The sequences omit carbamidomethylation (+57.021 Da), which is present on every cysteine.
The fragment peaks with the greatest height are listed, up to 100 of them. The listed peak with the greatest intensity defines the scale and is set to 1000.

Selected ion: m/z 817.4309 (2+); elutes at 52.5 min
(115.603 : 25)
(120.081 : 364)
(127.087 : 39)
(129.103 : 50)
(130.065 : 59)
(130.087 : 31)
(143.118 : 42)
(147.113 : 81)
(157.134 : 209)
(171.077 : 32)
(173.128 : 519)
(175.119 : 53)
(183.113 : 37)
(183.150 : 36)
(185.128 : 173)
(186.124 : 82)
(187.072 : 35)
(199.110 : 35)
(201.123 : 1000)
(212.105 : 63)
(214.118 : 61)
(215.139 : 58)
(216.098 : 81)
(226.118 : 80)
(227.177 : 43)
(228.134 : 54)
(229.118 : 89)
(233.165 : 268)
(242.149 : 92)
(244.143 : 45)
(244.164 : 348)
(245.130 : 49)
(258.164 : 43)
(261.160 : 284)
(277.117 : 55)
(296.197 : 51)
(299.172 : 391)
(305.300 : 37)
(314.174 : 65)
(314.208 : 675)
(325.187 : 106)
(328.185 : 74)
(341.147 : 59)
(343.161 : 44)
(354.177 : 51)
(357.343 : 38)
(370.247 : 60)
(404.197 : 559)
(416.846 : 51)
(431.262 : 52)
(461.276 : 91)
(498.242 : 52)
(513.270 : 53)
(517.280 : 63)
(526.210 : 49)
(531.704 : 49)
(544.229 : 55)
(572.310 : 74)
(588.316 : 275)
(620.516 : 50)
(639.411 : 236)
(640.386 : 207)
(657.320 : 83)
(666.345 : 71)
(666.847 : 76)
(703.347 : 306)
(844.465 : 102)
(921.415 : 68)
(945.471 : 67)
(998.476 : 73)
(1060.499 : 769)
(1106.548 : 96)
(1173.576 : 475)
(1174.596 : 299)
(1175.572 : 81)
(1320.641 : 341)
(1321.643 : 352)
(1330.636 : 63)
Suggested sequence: SIIFIDELDALCPK
Probability: 99%
Chemical formula: C74H120N16O23S; Precursor mass error: +2.4 ppm; Explained intensity: 66%; Backbone bonds with an ion: 11 of 13
Peak labels:
m/z 120.08: imm F
m/z 129.10: y1-H2O
m/z 130.09: y1-NH3
m/z 147.11: y1
m/z 157.13: AL-CO internal
m/z 173.13: a2
m/z 183.11: b2-H2O
m/z 185.13: AL internal
m/z 187.07: DA internal
m/z 201.12: b2
m/z 227.18: II internal
m/z 229.12: ID internal
m/z 233.17: IF-CO internal
m/z 244.16: y2
m/z 261.16: IF internal
m/z 296.20: b3-H2O
m/z 314.21: b3
m/z 404.20: y3
m/z 461.28: b4
m/z 517.28: y4
m/z 588.32: y5
m/z 703.35: y6
m/z 945.47: y8
m/z 1060.50: y9
m/z 1173.58: y10
m/z 1320.64: y11
m/z 1321.64: y11 isotope

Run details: Species sampled: Homo sapiens. Conditions of this sample: run type: fraction series; strain: MHCC97H; material: cells; health: hepatocellular carcinoma; method: Q Exactive, data-dependent LC-MS/MS; fraction: fraction 10. Fragmentation: HCD.